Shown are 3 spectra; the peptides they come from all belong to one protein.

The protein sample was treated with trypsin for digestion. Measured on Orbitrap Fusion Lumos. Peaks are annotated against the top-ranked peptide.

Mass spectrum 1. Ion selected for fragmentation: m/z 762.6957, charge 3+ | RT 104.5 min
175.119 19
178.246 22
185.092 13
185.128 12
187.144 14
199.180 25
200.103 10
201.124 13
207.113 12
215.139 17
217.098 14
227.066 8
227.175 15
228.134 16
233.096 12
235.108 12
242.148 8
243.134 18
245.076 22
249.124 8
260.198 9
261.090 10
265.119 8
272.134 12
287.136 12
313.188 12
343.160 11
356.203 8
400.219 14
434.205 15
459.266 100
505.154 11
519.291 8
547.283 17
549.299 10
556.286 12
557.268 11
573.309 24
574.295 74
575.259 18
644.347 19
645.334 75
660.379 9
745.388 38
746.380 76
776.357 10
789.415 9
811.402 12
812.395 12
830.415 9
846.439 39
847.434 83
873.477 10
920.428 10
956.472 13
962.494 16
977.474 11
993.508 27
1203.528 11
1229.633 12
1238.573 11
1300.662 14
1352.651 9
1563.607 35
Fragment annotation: 175.119 -> y1 +R | 459.266 -> y4 +GLN | 573.309 -> y5 +N | 644.347 -> y6 +A | 745.388 -> y7 +T | 846.439 -> y8 +T | 993.508 -> y9 +F | 235.108 -> b2 +FS | 434.205 -> b4 +AQ | 547.283 -> b5 +L | 660.379 -> b6 +L | 789.415 -> b7 +E | 272.134 -> y2-17 | 556.286 -> y5-17 | 217.098 -> b2-18 | 207.113 -> a2 | 519.291 -> a5 | 287.136 -> internal-SAQ | 313.188 -> internal-AQL | 400.219 -> internal-SAQL
Candidates:
1) FSAQLLEMEDEFTTANGLNR | 99%

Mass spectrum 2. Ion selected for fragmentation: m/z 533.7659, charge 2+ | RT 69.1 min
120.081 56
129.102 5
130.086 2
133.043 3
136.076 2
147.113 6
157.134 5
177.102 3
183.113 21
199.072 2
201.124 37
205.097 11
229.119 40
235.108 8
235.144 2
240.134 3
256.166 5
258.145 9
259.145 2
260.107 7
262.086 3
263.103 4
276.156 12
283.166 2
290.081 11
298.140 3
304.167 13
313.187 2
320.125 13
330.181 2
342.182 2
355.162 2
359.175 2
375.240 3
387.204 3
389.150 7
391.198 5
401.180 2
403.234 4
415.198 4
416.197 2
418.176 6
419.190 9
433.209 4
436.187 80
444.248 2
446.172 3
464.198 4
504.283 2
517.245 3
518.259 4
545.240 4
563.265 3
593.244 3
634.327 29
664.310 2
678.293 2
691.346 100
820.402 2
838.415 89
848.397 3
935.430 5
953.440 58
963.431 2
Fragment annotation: 147.113 -> y1 +K | 276.156 -> y2 +E | 436.187 -> y3 +C[+57.0215] | 634.327 -> y5 +VV | 691.346 -> y6 +G | 838.415 -> y7 +F | 953.440 -> y8 +D | 229.119 -> b2 +LD | 433.209 -> b4 +FG | 129.102 -> y1-18 | 130.086 -> y1-17 | 258.145 -> y2-18 | 418.176 -> y3-18 | 517.245 -> y4-18 | 820.402 -> y7-18 | 935.430 -> y8-18 | 415.198 -> b4-18 | 201.124 -> a2 | 177.102 -> internal-FG-28 | 205.097 -> internal-FG | 235.108 -> internal-DF-28 | 256.166 -> internal-GVV | 260.107 -> internal-VC[+57.0215] | 262.086 -> internal-C[+57.0215]E-28 | 263.103 -> internal-DF | 290.081 -> internal-C[+57.0215]E | 304.167 -> internal-FGV | 320.125 -> internal-DFG | 359.175 -> internal-VVC[+57.0215] | 389.150 -> internal-VC[+57.0215]E | 403.234 -> internal-FGVV | 416.197 -> internal-GVVC[+57.0215] | 419.190 -> internal-DFGV | 120.081 -> F immonium | 133.043 -> C(cam) immonium
Candidates:
1) LDFGVVC[+57.0215]EK | 99%

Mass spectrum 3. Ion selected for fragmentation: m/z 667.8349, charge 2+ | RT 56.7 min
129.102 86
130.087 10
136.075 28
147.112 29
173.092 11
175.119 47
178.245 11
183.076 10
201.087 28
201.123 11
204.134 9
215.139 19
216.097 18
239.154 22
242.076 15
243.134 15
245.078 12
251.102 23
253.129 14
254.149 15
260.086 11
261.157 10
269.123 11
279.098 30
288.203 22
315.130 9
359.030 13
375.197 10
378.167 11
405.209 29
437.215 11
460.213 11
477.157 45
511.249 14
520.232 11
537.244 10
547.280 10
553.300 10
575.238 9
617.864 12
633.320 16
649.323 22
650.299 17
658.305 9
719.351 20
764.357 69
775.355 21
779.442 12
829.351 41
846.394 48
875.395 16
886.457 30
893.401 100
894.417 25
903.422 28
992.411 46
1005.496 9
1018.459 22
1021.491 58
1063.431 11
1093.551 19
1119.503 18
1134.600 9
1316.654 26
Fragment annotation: 175.119 -> y1 +R | 405.209 -> y3 +TE | 520.232 -> y4 +D | 633.320 -> y5 +L | 764.357 -> y6 +M | 893.401 -> y7 +E | 1021.491 -> y8 +K | 511.249 -> y8^2 | 201.087 -> b2 +EA | 875.395 -> y7-18 | 183.076 -> b2-18 | 553.300 -> b5-18 | 173.092 -> a2
Candidates:
1) EAIKEMLDTER | 99%

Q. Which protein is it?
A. Uncharacterized protein (g.15525, A0A1B6F860, Cuerna arida).

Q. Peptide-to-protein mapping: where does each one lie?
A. EAIKEMLDTER (28-38), FSAQLLEMEDEFTTANGLNR (47-66), LDFGVVCEK (82-90).

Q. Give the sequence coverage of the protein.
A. 31% of the sequence (40 out of 131 residues).